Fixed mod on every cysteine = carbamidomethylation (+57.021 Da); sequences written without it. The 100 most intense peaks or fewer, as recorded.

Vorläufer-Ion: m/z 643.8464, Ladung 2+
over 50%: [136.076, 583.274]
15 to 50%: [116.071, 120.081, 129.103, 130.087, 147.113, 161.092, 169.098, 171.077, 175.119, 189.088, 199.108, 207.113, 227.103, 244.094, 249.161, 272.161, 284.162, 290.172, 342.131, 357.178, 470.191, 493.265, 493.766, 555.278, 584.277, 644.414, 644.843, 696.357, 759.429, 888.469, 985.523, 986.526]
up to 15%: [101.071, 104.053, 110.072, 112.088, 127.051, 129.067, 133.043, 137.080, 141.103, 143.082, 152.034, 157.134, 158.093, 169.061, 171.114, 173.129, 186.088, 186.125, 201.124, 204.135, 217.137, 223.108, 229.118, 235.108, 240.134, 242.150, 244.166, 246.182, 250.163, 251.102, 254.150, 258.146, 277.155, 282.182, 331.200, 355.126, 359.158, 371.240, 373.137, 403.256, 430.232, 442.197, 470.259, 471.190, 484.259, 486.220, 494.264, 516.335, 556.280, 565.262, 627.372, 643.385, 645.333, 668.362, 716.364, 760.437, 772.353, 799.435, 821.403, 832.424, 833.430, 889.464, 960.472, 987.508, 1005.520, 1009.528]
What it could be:
- TSLPEDQLIE(me)K, 0.90
Mods: methylation on E10 | Chemical formula: C56H95N13O21 | Precursor error: +1.3 ppm | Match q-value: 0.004 | Taxon: Neurospora crassa | Precursor neutral mass: 1285.678 Da | Order not fixed by the main ion series: T1-S2, D6-Q7
Ions assigned:
- int. PEDQL, 583.274
- y8+, 985.523
- int. PED, 342.131
- b2+, 189.088
- int. PEDQ, 470.191
- y1-H2O+, 129.103
- y1+, 147.113
- y8++, 493.265
- a2+, 161.092
- b2-H2O+, 171.077
- y1-NH3+, 130.087
- b3-H2O+, 284.162
- y6+, 759.429
- y8+ iso1, 986.526
- int. DQL, 357.178
- y7+, 888.469
- y2-H2O+, 272.161
- y2+, 290.172
- int. PEDQLI, 696.357
- int. PEDQL iso1, 584.277
- y8++ iso1, 493.766
- y3+, 403.256
- y6+ iso1, 760.437
- int. EDQ, 373.137
- y4+, 516.335
- Imm-Q, 101.071
- y8++ iso2, 494.264
- y5-NH3+, 627.372
- int. EDQ-H2O, 355.126
- int. EDQL, 486.220
- int. PEDQ iso1, 471.190
- y8-H2O++, 484.259
- int. DQLI, 470.259

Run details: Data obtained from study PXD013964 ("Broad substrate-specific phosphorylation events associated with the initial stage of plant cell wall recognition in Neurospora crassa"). The sample is from Neurospora crassa. Conditions of this sample: strain: FGSC 2489; genotype: wild type; medium: Vogel's salts, pre-grown on 2% sucrose; treatment: cellobiose; dose: 0.5%; time: 2 minute. Proteolysis was carried out with trypsin. The instrument was Q Exactive.